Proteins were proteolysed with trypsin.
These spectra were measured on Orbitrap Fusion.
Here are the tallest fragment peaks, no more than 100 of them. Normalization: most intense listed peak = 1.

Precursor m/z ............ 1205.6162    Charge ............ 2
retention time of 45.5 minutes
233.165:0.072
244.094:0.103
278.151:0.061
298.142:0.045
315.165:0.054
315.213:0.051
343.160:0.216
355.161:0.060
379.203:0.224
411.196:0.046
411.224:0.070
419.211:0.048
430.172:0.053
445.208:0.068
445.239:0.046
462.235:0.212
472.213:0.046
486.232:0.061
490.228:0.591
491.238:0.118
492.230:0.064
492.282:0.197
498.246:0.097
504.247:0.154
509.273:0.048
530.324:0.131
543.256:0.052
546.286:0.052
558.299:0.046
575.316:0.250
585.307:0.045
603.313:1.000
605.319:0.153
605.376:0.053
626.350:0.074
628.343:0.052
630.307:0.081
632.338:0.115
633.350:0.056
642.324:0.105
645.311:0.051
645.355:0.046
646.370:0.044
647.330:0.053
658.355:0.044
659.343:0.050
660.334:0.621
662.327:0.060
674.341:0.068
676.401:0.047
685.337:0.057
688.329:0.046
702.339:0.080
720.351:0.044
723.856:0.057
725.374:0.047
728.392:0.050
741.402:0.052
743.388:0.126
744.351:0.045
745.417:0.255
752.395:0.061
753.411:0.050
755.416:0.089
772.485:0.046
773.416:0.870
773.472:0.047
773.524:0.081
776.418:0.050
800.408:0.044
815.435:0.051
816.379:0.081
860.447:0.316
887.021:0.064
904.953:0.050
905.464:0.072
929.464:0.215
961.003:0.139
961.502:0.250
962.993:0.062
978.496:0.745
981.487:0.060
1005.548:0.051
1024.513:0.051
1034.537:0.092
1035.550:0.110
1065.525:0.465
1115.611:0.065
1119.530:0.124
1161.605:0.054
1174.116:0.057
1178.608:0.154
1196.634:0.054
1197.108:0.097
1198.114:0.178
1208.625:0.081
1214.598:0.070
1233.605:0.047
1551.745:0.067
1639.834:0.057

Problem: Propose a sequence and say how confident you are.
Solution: {"GADVFIGLSSGDILSPEM(ox)LLTMK": "99%"}

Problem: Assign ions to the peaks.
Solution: y2 (278.151); y3 (379.203); y4 (492.282); y6 (752.395); y8 (978.496); y9 (1065.525); y10 (1178.608); y18++ (961.003); y19++ (1034.537); b3 (244.094); b4 (343.160); b5 (490.228); b6 (603.313); b7 (660.334); b8 (773.416); b9 (860.447); b12 (1119.530); y13-NH3++ (723.856); b5-H2O (472.213); b6-H2O (585.307); b7-H2O (642.324); b8-H2O (755.416); b10-H2O (929.464); b13-H2O (1214.598); a4 (315.165); a5 (462.235); a6 (575.316); a7 (632.338); a8 (745.417); prec-NH3++ (1197.108); y18++ 13C (961.502)